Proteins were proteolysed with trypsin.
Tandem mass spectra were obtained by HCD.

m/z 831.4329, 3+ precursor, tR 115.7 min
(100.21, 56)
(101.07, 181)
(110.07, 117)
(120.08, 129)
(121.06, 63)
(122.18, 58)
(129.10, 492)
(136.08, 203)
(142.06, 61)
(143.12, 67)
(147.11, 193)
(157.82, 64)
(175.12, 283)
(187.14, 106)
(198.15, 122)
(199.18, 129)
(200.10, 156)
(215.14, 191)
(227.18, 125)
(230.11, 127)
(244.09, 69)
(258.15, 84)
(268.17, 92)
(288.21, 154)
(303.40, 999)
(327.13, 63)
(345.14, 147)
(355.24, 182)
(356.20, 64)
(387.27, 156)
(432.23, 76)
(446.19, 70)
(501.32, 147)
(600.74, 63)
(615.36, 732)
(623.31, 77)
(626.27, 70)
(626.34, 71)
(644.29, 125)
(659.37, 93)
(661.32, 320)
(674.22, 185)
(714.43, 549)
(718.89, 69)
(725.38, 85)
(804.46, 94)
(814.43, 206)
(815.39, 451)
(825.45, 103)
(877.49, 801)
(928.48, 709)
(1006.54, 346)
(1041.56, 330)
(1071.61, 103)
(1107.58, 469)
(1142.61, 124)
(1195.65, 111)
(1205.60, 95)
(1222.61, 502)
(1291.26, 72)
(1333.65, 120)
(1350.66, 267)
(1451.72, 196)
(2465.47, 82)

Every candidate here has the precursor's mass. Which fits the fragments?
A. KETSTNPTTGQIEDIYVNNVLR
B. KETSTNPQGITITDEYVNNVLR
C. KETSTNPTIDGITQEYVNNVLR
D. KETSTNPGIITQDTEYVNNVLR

Answer: D
How many b and y ions does each candidate match? 9 for A, 11 for B, 10 for C and 18 for D.

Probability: 99%
Ion assignments: 101.07 -> imm Q; 136.08 -> imm Y; 175.12 -> y1; 187.14 -> internal IT-CO; 199.18 -> internal II-CO; 215.14 -> internal IT; 227.18 -> internal II; 230.11 -> internal TQ; 244.09 -> internal QD; 258.15 -> b2; 268.17 -> internal PGI; 288.21 -> y2; 327.13 -> internal TQD-H2O; 345.14 -> internal TQD; 387.27 -> y3; 446.19 -> internal TQDT; 501.32 -> y4; 615.36 -> y5; 644.29 -> b6-NH3; 661.32 -> b6; 714.43 -> y6; 815.39 -> b8; 877.49 -> y7; 928.48 -> b9; 1006.54 -> y8; 1041.56 -> b10; 1107.58 -> y9; 1142.61 -> b11; 1222.61 -> y10; 1333.65 -> y11-NH3; 1350.66 -> y11; 1451.72 -> y12